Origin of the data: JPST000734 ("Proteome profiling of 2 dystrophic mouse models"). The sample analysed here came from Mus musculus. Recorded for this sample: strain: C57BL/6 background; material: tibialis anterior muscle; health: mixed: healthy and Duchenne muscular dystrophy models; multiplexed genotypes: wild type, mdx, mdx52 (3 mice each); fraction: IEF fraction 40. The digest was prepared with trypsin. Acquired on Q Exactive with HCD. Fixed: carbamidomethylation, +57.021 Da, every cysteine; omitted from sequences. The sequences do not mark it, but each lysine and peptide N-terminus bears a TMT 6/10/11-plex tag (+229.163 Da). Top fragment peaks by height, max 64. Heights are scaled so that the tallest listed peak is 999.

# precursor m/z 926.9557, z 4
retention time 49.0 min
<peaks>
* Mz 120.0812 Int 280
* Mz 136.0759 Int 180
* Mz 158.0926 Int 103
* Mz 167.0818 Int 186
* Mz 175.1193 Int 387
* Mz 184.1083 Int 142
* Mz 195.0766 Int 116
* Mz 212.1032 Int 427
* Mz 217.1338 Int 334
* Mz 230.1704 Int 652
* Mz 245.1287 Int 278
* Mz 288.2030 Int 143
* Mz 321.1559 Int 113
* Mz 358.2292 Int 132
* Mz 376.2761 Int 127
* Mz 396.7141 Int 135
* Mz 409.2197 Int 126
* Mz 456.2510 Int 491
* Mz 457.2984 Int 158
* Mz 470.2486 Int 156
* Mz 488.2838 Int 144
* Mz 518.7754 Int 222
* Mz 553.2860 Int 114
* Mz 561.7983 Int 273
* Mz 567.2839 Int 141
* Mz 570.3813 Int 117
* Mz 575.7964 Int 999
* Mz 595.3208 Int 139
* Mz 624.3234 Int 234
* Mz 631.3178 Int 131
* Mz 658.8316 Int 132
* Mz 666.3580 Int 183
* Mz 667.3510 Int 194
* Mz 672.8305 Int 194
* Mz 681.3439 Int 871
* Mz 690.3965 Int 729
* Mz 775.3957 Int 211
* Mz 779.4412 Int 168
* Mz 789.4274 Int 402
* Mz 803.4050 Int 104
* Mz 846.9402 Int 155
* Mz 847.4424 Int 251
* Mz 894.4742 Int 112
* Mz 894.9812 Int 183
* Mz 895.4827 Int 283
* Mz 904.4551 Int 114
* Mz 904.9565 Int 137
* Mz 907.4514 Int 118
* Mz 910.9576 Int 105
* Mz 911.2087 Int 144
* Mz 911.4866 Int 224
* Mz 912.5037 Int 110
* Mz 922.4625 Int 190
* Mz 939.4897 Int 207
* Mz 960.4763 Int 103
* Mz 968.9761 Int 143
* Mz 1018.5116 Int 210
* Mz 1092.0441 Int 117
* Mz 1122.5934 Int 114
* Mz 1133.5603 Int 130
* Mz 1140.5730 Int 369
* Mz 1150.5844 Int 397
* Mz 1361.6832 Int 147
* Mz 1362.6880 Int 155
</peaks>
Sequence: ERYNFPNPNPFVEDDM(ox)DKNEIASVAYR (99%)
Modified residues: oxidation on M16
Molecular formula: C158[13C]8H248N40[15N]2O52S
Precursor error: -1.2 ppm
Intensity explained: 62%
Backbone bonds with an ion: 13 of 26
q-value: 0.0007
From protein: Eukaryotic translation initiation factor 3 subunit D (Eif3d, O70194)
Residues: 333-359
Neutral mass: 3703.794 Da
Peaks accounted for: 175.1193 is y1; 409.2197 is y3; 595.3208 is y5; 666.3580 is y6; 779.4412 is y7; 690.3965 is y10++; 396.7141 is b4++; 939.4897 is b5; 470.2486 is b5++; 518.7754 is b6++; 1150.5844 is b7; 575.7964 is b7++; 624.3234 is b8++; 1361.6832 is b9; 681.3439 is b9++; 803.4050 is b11++; 158.0926 is y1-NH3; 321.1559 is y2-NH3; 775.3957 is b4-NH3; 1133.5603 is b7-NH3; 567.2839 is b7-NH3++; 672.8305 is b9-NH3++; 1122.5934 is a7; 910.9576 is prec-CH4SO++++; 922.4625 is prec-H2O++++; 184.1083 is int PN-CO; 212.1032 is int PN; 217.1338 is int FP-CO; 245.1287 is int FP; 120.0812 is imm. F; 136.0759 is imm. Y; 230.1704 is whole tag; 911.2087 is prec-CH4SO++++ M+1; 1362.6880 is b9 M+1